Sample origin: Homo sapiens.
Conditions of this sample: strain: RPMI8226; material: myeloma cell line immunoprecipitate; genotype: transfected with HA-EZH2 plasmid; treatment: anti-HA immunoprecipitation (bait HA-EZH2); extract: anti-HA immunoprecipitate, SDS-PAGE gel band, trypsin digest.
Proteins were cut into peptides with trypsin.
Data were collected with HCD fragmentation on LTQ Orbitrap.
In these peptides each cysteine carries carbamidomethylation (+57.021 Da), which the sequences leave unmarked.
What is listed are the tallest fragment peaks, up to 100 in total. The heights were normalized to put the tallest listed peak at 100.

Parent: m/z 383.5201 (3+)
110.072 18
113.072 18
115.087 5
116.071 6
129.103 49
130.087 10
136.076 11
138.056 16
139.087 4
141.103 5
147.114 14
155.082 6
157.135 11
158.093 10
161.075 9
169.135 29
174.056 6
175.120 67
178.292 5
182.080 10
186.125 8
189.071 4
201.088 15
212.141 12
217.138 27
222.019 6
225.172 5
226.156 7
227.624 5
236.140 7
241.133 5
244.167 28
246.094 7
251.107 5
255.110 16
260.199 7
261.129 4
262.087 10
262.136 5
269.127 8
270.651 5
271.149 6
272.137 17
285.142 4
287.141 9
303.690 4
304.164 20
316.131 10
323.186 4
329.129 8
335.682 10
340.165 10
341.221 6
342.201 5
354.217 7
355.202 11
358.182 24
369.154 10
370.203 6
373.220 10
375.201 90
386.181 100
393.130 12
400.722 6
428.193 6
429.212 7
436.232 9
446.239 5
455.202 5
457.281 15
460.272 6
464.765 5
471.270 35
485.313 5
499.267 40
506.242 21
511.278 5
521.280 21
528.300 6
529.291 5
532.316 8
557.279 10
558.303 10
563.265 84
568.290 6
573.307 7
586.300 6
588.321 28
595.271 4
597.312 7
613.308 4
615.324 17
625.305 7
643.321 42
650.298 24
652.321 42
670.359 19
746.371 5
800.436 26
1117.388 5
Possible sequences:
* DRNLSGMAER (99%)
Calculated monoisotopic mass: 1147.5404 Da
Error: -1.7 ppm
Share of listed intensity explained: 48%
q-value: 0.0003
Protein match: E3 ubiquitin-protein ligase makorin-2 (MKRN2, Q9H000)
Neutral mass: 1147.538 Da
Assignments: 158.093 -> y1-NH3; 161.075 -> internal GM-CO; 175.120 -> y1; 189.071 -> internal GM; 201.088 -> internal AE; 241.133 -> b4-H2O^2; 255.110 -> b2-NH3; 272.137 -> b2; 285.142 -> b5-NH3^2; 287.141 -> y2-NH3; 304.164 -> y2; 358.182 -> a3; 369.154 -> b3-NH3; 375.201 -> y3; 386.181 -> b3; 471.270 -> a4; 499.267 -> b4; 506.242 -> y4; 558.303 -> a5; 563.265 -> y5; 568.290 -> b5-H2O; 586.300 -> b5; 615.324 -> a6; 625.305 -> b6-H2O; 643.321 -> b6; 650.298 -> y6